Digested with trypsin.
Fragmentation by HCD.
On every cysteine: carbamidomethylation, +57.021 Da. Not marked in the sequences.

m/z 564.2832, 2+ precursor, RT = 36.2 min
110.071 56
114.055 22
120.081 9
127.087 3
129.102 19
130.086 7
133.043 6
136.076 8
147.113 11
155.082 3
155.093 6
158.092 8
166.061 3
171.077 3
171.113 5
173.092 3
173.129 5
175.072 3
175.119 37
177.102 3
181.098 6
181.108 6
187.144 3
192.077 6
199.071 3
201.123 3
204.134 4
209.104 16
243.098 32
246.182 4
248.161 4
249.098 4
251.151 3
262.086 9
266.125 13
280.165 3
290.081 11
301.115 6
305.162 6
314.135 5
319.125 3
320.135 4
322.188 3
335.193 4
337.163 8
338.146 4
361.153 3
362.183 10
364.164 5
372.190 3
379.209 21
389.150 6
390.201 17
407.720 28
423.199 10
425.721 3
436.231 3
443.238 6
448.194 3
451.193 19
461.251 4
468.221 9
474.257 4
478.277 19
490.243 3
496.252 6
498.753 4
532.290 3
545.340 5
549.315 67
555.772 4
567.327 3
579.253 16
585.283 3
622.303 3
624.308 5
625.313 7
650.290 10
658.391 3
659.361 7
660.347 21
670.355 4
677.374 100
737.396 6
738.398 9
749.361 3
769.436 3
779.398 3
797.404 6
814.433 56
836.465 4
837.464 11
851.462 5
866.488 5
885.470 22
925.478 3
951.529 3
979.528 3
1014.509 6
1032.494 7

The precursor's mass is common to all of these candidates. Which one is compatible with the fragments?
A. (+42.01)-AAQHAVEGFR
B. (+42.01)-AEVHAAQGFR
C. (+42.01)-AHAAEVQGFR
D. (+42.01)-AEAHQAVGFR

Candidate D. Looking at matched b and y ions, we get 6 for A, 9 for B, 6 for C and 18 for D.

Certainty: confident
Interpreted peaks:
| m/z | ion |
|---|---|
| 110.071 | immonium H |
| 114.055 | b1 |
| 120.081 | immonium F |
| 158.092 | y1-NH3 |
| 171.113 | int AV |
| 175.119 | y1 |
| 181.108 | int AH-CO |
| 209.104 | int AH |
| 243.098 | b2 |
| 266.125 | int HQ |
| 305.162 | y2-NH3 |
| 314.135 | b3 |
| 320.135 | int EAH-H2O |
| 322.188 | y2 |
| 337.163 | int AHQ |
| 338.146 | int EAH |
| 362.183 | y3-NH3 |
| 379.209 | y3 |
| 407.720 | y7++ |
| 423.199 | a4 |
| 436.231 | int HQAV |
| 443.238 | y8++ |
| 451.193 | b4 |
| 461.251 | y4-NH3 |
| 468.221 | b9-H2O++ |
| 478.277 | y4 |
| 498.753 | y9-H2O++ |
| 532.290 | y5-NH3 |
| 549.315 | y5 |
| 555.772 | prec-NH3++ |
| 579.253 | b5 |
| 650.290 | b6 |
| 660.347 | y6-NH3 |
| 677.374 | y6 |
| 749.361 | b7 |
| 797.404 | y7-NH3 |
| 814.433 | y7 |
| 885.470 | y8 |
| 1014.509 | y9 |